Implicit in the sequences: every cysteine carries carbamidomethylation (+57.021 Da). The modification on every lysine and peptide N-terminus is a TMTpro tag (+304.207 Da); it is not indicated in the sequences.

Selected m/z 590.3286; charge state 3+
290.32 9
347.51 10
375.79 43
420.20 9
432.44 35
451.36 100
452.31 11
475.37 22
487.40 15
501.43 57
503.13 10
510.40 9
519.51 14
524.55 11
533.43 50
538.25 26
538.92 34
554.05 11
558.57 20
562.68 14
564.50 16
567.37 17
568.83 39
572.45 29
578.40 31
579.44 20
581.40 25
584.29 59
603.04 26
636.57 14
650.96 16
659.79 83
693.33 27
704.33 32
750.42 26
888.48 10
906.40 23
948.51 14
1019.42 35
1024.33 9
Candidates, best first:
1. GGDGIN(deam)SIGGGQK (very likely)
Modified residues: deamidation on N6; Calculated mass: 1767.9612 Da; Error: +1.6 ppm; Bond coverage: 7 of 12; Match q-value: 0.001; From protein: Procollagen-lysine,2-oxoglutarate 5-dioxygenase 2 (PLOD2, O00469); Organism: Homo sapiens
Ion assignments: 451.36 (y1), 659.79 (b12²⁺), 584.29 (precursor-H2O³⁺), 501.43 (b8-H2O²⁺), 533.43 (y8²⁺), 375.79 (y5²⁺), 432.44 (y6²⁺), 1019.42 (b8), 538.92 (b9²⁺), 704.33 (b5 or y12²⁺), 693.33 (y4), 750.42 (y5), 906.40 (b7), 567.37 (b10²⁺), 650.96 (b12-H2O²⁺), 452.31 (y1 iso1), 290.32 (y2²⁺), 510.40 (b8²⁺)

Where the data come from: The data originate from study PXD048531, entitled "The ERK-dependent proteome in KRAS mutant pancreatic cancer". Sample species: Homo sapiens. The sample: material: cultured cells; health: pancreatic ductal adenocarcinoma (KRAS mutant); extract: total peptides (global proteome); multiplexed conditions: SCH772984 1 uM vs vehicle (DMSO), 1 h and 24 h; fraction: 15. The sample was digested using trypsin. Instrument: Orbitrap Fusion Lumos (fragmentation by CID). Expect fragment mass errors of up to 0.5 m/z.